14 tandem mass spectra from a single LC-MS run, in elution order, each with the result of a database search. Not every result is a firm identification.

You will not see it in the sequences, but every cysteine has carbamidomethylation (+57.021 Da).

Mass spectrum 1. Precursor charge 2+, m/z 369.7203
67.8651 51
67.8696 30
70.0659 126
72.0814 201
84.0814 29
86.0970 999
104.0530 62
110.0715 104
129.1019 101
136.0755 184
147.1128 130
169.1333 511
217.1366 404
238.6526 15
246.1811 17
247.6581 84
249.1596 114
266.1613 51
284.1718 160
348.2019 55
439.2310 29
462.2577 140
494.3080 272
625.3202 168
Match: unassigned

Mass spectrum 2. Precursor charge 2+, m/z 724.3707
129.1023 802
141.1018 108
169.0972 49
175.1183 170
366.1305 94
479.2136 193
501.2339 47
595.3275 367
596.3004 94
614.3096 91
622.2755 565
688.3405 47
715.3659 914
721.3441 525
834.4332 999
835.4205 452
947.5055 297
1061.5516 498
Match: none found

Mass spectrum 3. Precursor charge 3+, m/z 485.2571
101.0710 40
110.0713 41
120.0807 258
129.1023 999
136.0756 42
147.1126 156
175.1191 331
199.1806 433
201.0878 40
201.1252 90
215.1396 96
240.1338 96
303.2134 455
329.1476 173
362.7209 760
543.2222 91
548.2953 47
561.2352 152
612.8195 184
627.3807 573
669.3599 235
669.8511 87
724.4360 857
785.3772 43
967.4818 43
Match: no peptide assigned

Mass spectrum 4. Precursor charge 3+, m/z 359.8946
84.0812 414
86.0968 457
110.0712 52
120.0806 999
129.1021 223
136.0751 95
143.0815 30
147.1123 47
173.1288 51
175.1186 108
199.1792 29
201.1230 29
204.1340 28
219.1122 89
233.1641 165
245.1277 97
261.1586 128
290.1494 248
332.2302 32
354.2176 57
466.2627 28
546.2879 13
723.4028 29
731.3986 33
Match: KLLDYLKGK (prob. 0.70)
Matched peaks: Imm-L/I (86.0968), Imm-K-NH3 (84.0812), y1-H2O (129.1021), Imm-Y (136.0751), p-NH3+++ (354.2176), y1 (147.1123), y3 (332.2302), y6 (723.4028), y2 (204.1340)

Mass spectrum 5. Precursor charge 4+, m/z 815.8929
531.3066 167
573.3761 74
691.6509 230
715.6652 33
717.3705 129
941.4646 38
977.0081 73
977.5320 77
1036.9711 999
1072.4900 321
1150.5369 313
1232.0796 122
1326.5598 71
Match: not identified

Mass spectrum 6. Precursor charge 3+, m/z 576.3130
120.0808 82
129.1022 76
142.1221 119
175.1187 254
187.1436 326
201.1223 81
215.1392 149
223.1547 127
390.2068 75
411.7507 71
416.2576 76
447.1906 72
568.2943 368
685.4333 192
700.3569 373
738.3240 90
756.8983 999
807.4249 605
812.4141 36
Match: LTLQRPQVMEDQLR (prob. 0.90)
Mass error: -1.4 ppm
Cleavages seen: 5 of 13
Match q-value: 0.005
Taxon: Pseudomonas putida
Matched peaks: y12++ (756.8983), y13++ (807.4249), y11++ (700.3569), a2 (187.1436), y1 (175.1187), b2 (215.1392), y3 (416.2576)

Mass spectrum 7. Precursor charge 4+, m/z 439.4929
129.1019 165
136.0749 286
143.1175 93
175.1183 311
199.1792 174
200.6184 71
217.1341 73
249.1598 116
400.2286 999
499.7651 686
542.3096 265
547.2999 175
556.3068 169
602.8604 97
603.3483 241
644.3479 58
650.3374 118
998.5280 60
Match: DRLKAEGIDIPFPQR (prob. 0.90)
Mass error: -2.9 ppm
Cleavages seen: 5 of 14
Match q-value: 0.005
Taxon: Pseudomonas putida
Matched peaks: y3 (400.2286), b9++ (499.7651), y1 (175.1183), y4 (547.2999), b10++ (556.3068), y3++ (200.6184), b9 (998.5280), y5 (644.3479)

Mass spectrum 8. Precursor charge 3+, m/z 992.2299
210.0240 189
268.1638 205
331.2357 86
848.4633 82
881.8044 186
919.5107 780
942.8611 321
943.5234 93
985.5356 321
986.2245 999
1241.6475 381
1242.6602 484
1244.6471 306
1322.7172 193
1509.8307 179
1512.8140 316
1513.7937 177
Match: unidentified

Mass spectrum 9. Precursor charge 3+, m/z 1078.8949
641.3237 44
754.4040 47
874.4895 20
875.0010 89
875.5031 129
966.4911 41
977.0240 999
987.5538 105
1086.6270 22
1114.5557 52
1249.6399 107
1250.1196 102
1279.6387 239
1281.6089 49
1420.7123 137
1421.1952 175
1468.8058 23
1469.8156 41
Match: no peptide assigned

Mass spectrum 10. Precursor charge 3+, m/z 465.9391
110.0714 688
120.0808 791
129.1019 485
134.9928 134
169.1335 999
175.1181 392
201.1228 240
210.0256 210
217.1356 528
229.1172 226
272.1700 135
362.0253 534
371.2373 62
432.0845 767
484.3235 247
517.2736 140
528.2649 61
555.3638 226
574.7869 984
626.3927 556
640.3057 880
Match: IDIDALQAALVPR picked at isotope +1 (prob. 0.90)
Cleavages seen: 8 of 12
Matched peaks: y6 (626.3927), y1 (175.1181), y4 (484.3235), a2 (201.1228), y5 (555.3638), b2 (229.1172), y2 (272.1700), y3 (371.2373), b5 (528.2649)

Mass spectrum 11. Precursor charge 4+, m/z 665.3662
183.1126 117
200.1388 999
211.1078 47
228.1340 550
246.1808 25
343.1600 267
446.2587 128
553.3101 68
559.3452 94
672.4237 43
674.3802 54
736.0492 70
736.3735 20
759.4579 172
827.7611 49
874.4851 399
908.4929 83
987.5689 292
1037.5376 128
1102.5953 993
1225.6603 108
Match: no confident match

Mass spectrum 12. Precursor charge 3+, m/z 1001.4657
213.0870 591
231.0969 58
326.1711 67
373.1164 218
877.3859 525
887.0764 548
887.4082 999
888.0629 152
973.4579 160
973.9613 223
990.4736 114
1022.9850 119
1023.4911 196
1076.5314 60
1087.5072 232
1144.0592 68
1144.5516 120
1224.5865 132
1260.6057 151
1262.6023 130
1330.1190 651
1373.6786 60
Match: ETLPDCLEVTAWTSHADGSVDEIMGLR (prob. 0.90)
Mass error: -1.5 ppm
Cleavages seen: 9 of 26
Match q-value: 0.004
Taxon: Pseudomonas putida
Matched peaks: y16++ (887.4082), y24++ (1330.1190), b2-H2O (213.0870), y24+++ (887.0764), y20++ (1087.5072), y18++ M+1 (973.9613), internal PDC (373.1164), y19++ M+1 (1023.4911), y18++ (973.4579), y12 (1262.6023), y21++ M+1 (1144.5516), y19++ (1022.9850), y21++ (1144.0592), b3-H2O (326.1711), y10 (1076.5314), b2 (231.0969)
Further peaks fit a co-eluting peptide: QIAEWLAQAIGPCTEWK, charge 2, m/z 1001.00; its peaks: y7 (877.3859), y8 (990.4736), y11 (1260.6057), y12 (1373.6786)

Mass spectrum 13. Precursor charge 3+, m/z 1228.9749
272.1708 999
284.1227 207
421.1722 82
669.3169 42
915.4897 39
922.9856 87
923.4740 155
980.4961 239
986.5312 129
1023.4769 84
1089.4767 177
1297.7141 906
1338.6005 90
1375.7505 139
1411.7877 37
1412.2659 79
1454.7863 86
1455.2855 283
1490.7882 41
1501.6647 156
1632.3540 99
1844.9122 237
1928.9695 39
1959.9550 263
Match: no peptide assigned

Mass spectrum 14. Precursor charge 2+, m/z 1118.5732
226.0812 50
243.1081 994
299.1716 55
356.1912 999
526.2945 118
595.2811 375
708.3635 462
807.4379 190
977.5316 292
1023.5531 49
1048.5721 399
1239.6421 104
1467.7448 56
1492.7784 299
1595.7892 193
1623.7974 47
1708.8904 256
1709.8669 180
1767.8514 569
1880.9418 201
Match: NQLLGSMTDEVAGLVLGNNYK (prob. 0.85)
Mass error: +5.1 ppm
Cleavages seen: 10 of 20
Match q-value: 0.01
Taxon: Pseudomonas putida
Matched peaks: b3 (356.1912), b2 (243.1081), y17 (1767.8514), y6 (708.3635), y10 (1048.5721), y5 (595.2811), y9 (977.5316), y18 (1880.9418), y7 (807.4379), b5 (526.2945), b2-NH3 (226.0812), y15 (1623.7974)

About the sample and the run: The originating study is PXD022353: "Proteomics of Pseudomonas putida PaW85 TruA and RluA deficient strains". The sample was taken from Pseudomonas putida KT2440. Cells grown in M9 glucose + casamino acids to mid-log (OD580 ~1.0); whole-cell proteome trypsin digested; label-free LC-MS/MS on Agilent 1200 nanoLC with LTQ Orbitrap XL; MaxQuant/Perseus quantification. Sample conditions: strain: PaW85 (KT2440 isogenic); material: whole cells; genotype: truA deletion; medium: M9 glucose + casamino acids; time: mid-log phase. Proteolysis: trypsin. These spectra were measured on LTQ Orbitrap XL.